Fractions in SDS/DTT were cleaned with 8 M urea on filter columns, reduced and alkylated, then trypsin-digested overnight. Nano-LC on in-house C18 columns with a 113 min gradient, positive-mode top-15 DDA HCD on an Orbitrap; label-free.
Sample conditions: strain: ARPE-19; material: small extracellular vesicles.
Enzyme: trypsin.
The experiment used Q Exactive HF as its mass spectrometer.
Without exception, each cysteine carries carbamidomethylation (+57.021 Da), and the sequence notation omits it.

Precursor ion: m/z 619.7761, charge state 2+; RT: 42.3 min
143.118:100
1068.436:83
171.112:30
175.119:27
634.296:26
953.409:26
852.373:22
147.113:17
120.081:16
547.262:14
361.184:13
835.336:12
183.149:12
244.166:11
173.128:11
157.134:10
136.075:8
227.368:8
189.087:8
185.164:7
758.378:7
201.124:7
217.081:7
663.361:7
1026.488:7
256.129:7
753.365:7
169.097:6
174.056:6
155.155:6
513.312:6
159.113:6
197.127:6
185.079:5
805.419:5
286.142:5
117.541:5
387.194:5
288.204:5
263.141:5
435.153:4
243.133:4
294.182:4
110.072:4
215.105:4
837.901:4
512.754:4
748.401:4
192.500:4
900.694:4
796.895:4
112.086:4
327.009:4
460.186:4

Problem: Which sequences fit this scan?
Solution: AVDTW[Dioxidation]SWGER
Estimated confidence: 90%
Competing matches: n/a

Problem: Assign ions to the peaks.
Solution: {"112.086": "immonium R-NH3", "143.118": "a2", "171.112": "b2", "175.119": "y1", "189.087": "internal DT-CO", "217.081": "internal DT", "286.142": "b3", "361.184": "y3", "387.194": "b4", "435.153": "internal DTW[Dioxidation]", "460.186": "internal SWGE", "547.262": "y4", "634.296": "y5", "835.336": "y6-NH3", "852.373": "y6", "953.409": "y7", "1068.436": "y8"}

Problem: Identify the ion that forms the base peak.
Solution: The peak at m/z 143.118 comes from a2, that is, the first 2 residues (AV), charge 1+, minus CO.

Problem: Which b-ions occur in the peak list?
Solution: b2, b3 and b4.

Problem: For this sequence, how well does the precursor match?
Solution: m/z (calc) = 619.7755; error = +1.0 ppm.

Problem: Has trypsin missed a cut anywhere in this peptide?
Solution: None.